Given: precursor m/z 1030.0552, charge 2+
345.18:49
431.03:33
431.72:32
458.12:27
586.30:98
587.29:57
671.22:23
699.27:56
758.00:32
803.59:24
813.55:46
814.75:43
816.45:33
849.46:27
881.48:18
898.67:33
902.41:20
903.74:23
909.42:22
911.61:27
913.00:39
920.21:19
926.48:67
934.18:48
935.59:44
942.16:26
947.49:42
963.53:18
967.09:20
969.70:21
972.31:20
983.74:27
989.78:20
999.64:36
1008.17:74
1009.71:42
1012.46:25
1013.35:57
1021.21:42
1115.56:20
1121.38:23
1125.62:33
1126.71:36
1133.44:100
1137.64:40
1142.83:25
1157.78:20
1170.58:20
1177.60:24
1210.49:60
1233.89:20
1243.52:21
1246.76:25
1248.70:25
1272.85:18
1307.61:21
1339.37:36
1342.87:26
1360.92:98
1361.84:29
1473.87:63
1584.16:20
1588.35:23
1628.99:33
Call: [+229.1629]-DLQINLTPFLEDANAR, 99%
Modified residues: a TMT 6/10/11-plex tag on the N-terminus
Chemical formula: C88[13C]4H148N23[15N]O29
Theoretical neutral mass: 2058.0949 Da
Mass error: +0.5 ppm
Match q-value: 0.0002
Protein: Serine/arginine repetitive matrix protein 1 (PAPYR_3492, A0ABQ8UNQ5)
Protein's organism: Paratrimastix pyriformis
Precursor neutral mass: 2058.096 Da
What each peak is: {"1133.44": "y10", "586.30": "b3", "1360.92": "y12", "926.48": "b6", "1473.87": "y13", "699.27": "b4", "345.18": "b1", "813.55": "b5", "935.59": "y8", "1009.71": "b7-H2O", "1021.21": "parent-H2O^2+", "999.64": "a7", "1628.99": "b12", "431.03": "y4", "1361.84": "y12 isotope", "458.12": "b2", "1246.76": "y11", "909.42": "b6-NH3", "1115.56": "y10-H2O"}

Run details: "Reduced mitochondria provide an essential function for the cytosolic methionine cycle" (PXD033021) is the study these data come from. The sample derives from Paratrimastix pyriformis. Sample conditions: material: cells; tmt channels: differential centrifugation subcellular fractions (LOPIT). Proteolysis: trypsin. MS2 spectra: CID, acquired on Orbitrap Fusion. Expect fragment mass errors of up to 0.5 m/z.